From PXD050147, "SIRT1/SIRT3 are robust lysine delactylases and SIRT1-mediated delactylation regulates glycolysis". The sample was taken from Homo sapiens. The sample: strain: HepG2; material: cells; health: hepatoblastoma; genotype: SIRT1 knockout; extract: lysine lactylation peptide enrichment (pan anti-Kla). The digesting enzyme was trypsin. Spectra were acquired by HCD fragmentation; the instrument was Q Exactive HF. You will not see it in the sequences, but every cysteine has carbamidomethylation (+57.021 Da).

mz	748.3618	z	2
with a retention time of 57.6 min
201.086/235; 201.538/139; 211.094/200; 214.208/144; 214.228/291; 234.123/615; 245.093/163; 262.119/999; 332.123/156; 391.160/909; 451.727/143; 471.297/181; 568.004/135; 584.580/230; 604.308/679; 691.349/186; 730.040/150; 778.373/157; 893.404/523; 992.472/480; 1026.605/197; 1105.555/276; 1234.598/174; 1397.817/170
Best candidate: NFELVDSSPCK[Lactyl]K (leaning) / NFELVDSSPCKK[Lactyl] (doubtful)
Organism: Homo sapiens
Precursor neutral mass: 1494.709 Da
Peak annotations for the leading candidate: 604.308 y(4), 691.349 y(5), 778.373 y(6), 893.404 y(7), 992.472 y(8), 1105.555 y(9), 1234.598 y(10), 262.119 b(2), 391.160 b(3), 245.093 b(2)-NH3, 234.123 a(2)